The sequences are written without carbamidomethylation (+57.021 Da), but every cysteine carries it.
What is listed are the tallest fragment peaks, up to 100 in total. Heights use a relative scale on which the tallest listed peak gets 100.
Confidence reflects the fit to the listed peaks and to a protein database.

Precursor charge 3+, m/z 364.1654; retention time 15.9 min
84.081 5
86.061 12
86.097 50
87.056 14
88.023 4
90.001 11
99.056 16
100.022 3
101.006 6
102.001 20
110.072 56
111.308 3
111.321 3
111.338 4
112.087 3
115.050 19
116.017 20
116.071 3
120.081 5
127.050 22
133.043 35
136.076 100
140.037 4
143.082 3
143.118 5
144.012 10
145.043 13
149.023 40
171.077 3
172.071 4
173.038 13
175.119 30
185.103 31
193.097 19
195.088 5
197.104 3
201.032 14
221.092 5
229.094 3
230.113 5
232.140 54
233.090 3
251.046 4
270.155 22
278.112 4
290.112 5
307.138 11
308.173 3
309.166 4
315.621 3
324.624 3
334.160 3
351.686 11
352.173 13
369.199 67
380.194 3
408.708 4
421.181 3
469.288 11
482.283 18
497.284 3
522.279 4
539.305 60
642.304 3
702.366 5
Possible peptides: {"CGGGGYGIHGR": "firm"}
Modifications: only the fixed ones | Formula: C44H67N17O14S | Calculated monoisotopic mass: 1089.4774 Da | Error: -2.8 ppm | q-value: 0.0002 | Order not shown by the fragments: C1-G3
Fragment ions: imm. L/I (86.097), internal GG-CO (87.056), imm. H (110.072), imm. R-NH3 (112.087), internal GG (115.050), a1 (133.043), imm. Y (136.076), internal GGG (172.071), y1 (175.119), y3²⁺ (185.103), internal GY-CO (193.097), internal HG (195.088), internal GY (221.092), internal GGGG (229.094), y2 (232.140), y5²⁺ (270.155), internal GGY (278.112), internal GIH (308.173), y6²⁺ (351.686), y3-NH3 (352.173), y3 (369.199), y7²⁺ (380.194), y8²⁺ (408.708), y4 (482.283), y5-NH3 (522.279), y5 (539.305), y6 (702.366)

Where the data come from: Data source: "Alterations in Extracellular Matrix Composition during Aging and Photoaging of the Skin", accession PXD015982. This one is from Homo sapiens. Experimental condition: material: skin, forearm (sun-exposed). Proteins were subjected to digestion with trypsin. The instrument in this experiment was LTQ Orbitrap Velos.